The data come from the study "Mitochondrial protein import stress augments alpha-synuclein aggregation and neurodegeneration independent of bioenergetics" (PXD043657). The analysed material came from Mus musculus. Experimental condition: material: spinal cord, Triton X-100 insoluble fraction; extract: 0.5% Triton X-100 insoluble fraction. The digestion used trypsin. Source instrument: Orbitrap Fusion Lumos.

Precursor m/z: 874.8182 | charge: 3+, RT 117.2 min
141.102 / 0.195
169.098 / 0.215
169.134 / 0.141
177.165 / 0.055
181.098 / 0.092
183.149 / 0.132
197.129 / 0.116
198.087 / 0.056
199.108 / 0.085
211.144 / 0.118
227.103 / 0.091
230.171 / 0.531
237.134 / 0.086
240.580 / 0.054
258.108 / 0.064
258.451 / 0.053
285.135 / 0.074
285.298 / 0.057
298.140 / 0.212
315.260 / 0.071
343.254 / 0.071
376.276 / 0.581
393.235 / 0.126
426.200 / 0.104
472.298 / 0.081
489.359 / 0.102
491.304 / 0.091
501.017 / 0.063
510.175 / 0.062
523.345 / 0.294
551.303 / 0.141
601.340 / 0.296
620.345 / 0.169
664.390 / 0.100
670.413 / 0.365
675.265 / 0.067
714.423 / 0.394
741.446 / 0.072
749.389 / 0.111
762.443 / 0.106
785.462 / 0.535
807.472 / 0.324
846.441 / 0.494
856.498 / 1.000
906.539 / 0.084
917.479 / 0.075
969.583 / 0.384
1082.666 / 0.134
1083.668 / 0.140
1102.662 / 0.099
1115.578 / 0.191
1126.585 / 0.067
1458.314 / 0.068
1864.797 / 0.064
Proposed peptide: [TMT6plex]-IEELAAILPAEQPTAPEEDK[TMT6plex]
Certainty: 99%
Elemental formula: C111[13C]8H194N24[15N]2O39
Calculated mass: 2621.4206 Da
Mass error: +4.7 ppm
Intensity explained: 70%
Bond coverage: 15 of 19
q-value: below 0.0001
Protein: (E3-independent) E2 ubiquitin-conjugating enzyme UBE2O (Ube2o, Q6ZPJ3)
Position in protein: 750-769
Species: Mus musculus
Observed mass: 2621.433 Da
Order not shown by the fragments: P9-Q12, P13-T14
Ion assignments: int(PA-CO) 141.10, int(PA) 169.10, int(PT-H2O) 181.10, int(LP-CO) 183.15, int(PT) 199.11, int(LP) 211.14, int(PE) 227.10, tag ion 230.17, int(EQ) 258.11, int(PAE) 298.14, a1 315.26, b1 343.25, y1 376.28, int(PAEQ) 426.20, b2 472.30, y2 491.30, b3 601.34, y3 620.35, b4 714.42, y4 749.39, b5 785.46, y5 846.44, b6 856.50, y6 917.48, b7 969.58, b8 1082.67, b8 M+1 1083.67, y8 1115.58